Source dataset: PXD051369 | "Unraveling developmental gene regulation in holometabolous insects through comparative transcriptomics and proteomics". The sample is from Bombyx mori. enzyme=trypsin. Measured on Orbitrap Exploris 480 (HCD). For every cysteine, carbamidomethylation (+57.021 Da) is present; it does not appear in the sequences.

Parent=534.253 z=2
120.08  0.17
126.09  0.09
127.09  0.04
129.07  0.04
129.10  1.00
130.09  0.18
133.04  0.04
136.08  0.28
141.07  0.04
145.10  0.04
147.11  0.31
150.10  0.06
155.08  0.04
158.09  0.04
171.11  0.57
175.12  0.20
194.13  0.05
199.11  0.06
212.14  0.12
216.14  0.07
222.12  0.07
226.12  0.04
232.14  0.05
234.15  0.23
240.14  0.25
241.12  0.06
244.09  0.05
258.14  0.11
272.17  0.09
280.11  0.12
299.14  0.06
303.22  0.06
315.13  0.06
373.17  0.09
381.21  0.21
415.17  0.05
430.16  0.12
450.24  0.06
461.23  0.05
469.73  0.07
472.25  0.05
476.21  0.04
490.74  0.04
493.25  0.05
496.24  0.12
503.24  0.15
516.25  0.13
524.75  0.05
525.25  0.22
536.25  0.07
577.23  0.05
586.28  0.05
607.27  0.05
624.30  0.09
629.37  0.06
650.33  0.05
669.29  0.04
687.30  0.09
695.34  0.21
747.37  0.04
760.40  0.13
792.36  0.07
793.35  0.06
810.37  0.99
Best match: [Acetyl]-SKDAQDFSK (confidence 0.90)
Modified residues: acetylation on the N-terminus
Monoisotopic mass: 1066.4931 Da
Matched intensity: 59%
Bond coverage: 8 of 8
Explained peaks:
120.08  0.17 = imm(F)
126.09  0.09 = ?
127.09  0.04 = ?
129.07  0.04 = ?
129.10  1.00 = y1-H2O
130.09  0.18 = y1-NH3
133.04  0.04 = ?
136.08  0.28 = ?
141.07  0.04 = ?
145.10  0.04 = ?
147.11  0.31 = y1
150.10  0.06 = ?
155.08  0.04 = ?
158.09  0.04 = ?
171.11  0.57 = ?
175.12  0.20 = ?
194.13  0.05 = ?
199.11  0.06 = ?
212.14  0.12 = ?
216.14  0.07 = y2-H2O
222.12  0.07 = ?
226.12  0.04 = ?
232.14  0.05 = ?
234.15  0.23 = y2
240.14  0.25 = b2-H2O
241.12  0.06 = b2-NH3
244.09  0.05 = int. QD
258.14  0.11 = b2
272.17  0.09 = ?
280.11  0.12 = ?
299.14  0.06 = ?
303.22  0.06 = ?
315.13  0.06 = int. DAQ
373.17  0.09 = b3
381.21  0.21 = y3
415.17  0.05 = ?
430.16  0.12 = int. DAQD
450.24  0.06 = ?
461.23  0.05 = ?
469.73  0.07 = y8²⁺
472.25  0.05 = ?
476.21  0.04 = ?
490.74  0.04 = ?
493.25  0.05 = ?
496.24  0.12 = y4
503.24  0.15 = ?
516.25  0.13 = ?
524.75  0.05 = ?
525.25  0.22 = parent-H2O²⁺
536.25  0.07 = ?
577.23  0.05 = ?
586.28  0.05 = ?
607.27  0.05 = y5-NH3
624.30  0.09 = y5
629.37  0.06 = ?
650.33  0.05 = ?
669.29  0.04 = b6-H2O
687.30  0.09 = b6
695.34  0.21 = y6
747.37  0.04 = ?
760.40  0.13 = ?
792.36  0.07 = y7-H2O
793.35  0.06 = ?
810.37  0.99 = y7